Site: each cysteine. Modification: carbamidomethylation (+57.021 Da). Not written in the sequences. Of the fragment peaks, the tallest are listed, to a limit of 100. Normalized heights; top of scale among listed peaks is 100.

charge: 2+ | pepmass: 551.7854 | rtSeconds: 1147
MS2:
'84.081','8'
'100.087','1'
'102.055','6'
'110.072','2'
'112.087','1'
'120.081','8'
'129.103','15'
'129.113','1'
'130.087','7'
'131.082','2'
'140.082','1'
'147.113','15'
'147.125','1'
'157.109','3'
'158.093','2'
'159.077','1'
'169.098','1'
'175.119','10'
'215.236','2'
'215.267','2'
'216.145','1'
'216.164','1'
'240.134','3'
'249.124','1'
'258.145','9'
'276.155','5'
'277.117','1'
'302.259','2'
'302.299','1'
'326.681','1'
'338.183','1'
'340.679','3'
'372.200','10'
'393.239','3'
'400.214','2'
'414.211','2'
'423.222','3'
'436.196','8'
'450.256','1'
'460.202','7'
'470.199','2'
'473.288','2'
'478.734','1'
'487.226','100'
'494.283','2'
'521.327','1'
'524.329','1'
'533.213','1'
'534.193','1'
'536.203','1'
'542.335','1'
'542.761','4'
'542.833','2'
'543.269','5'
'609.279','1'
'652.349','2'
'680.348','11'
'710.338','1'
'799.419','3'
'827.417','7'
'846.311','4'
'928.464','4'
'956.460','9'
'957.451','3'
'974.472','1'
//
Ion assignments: 147.113 -> y1; 276.155 -> y2; 423.222 -> y3; 609.279 -> y5; 710.338 -> y6; 393.239 -> b3; 494.283 -> b4; 680.348 -> b6; 340.679 -> b6++; 827.417 -> b7; 414.211 -> b7++; 956.460 -> b8; 478.734 -> b8++; 129.103 -> y1-H2O; 130.087 -> y1-NH3; 258.145 -> y2-H2O; 928.464 -> y8-H2O; 129.113 -> a1; 652.349 -> a6; 799.419 -> a7; 543.269 -> precursor-NH3++; 338.183 -> int HVT; 84.081 -> imm(K-NH3); 102.055 -> imm(E); 110.072 -> imm(H); 112.087 -> imm(R-NH3); 120.081 -> imm(F)
Possible identities: {"RHVTGEFEK": "very strong"}
Formula: C48H75N15O15
Monoisotopic mass: 1101.5567 Da
Error: -0.4 ppm
Species: Ectocarpus siliculosus
Precursor neutral mass: 1101.556 Da
Residues the ladder does not order: R1-V3, G5-E6

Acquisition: The sample derives from Ectocarpus siliculosus. Experimental condition: strain: Ec32; material: histones from isolated nuclei; extract: acid-extracted histones, SDS-PAGE gel band, protease digest. Protease: trypsin. The peptide ions were fragmented by HCD; the mass spectrometer was Q Exactive HF-X.